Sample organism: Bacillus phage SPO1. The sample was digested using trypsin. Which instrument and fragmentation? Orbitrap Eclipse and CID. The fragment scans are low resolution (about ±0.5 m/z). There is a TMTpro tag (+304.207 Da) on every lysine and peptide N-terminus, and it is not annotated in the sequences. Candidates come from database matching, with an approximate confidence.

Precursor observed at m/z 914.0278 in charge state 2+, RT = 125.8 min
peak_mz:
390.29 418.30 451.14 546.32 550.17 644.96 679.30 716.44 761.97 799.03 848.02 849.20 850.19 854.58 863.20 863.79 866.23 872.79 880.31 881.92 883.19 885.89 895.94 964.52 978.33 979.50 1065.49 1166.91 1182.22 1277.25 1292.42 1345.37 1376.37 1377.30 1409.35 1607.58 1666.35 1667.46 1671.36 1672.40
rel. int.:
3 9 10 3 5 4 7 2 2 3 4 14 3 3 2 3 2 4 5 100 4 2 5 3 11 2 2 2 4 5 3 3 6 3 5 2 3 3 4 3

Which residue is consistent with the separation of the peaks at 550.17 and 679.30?
The gap comes to 129.13. The residue that fits is glutamate (E), residue mass 129.04.

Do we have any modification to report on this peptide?
Reportable modification: yes; oxidation on M6.

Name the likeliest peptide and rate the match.
IAGVAM[Oxidation]DGIEVK (confidence 0.99)

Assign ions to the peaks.
849.20 -> y5, 978.33 -> b7, 451.14 -> y1, 418.30 -> b1, 679.30 -> y3, 1376.37 -> b11, 550.17 -> y2, 546.32 -> b3, 850.19 -> y5 isotope, 390.29 -> a1, 964.52 -> y6, 1377.30 -> b11 isotope, 716.44 -> b5, 863.20 -> b6, 979.50 -> b7 isotope

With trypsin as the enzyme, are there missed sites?
Count: 0.